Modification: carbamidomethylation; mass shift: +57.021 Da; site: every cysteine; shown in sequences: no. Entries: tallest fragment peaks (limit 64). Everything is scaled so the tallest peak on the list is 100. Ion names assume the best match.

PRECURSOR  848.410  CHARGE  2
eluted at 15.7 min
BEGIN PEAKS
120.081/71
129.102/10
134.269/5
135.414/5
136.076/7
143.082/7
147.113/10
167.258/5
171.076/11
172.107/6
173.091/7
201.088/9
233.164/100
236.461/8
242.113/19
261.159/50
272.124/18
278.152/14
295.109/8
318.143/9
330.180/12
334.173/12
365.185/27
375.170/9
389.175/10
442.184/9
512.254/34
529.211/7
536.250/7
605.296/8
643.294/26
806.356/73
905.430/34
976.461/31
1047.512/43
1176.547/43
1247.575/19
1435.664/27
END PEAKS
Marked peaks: immonium F at 120.081, y1-18 at 129.102, immonium Y at 136.076, AA internal at 143.082, y1 at 147.113, TA internal at 173.091, AE internal at 201.088, a2 at 233.164, b2 at 261.159, AEA internal at 272.124, y2 at 278.152, YM internal at 295.109, b3-18 at 330.180, AVY internal at 334.173, y3 at 365.185, y4 at 512.254, YMFS internal at 529.211, y5 at 643.294, y6 at 806.356, y7 at 905.430, y8 at 976.461, y9 at 1047.512, y10 at 1176.547, y11 at 1247.575, y13 at 1435.664
Suggested sequence: LFSTAEAAVYMFSMK
Probability: 0.99
Modified residues: none; Calculated mass: 1694.8048 Da; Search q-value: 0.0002; Precursor neutral mass: 1694.805 Da; Order not fixed by the main ion series: L1-F2, S3-T4

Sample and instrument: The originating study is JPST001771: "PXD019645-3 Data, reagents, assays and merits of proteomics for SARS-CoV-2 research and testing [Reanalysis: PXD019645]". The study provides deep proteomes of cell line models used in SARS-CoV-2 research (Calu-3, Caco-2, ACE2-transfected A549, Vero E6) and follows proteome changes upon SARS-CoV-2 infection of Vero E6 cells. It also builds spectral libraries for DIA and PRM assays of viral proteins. Recorded for this sample: material: cells. Proteins were digested with trypsin. Analysis was carried out on Orbitrap Fusion Lumos.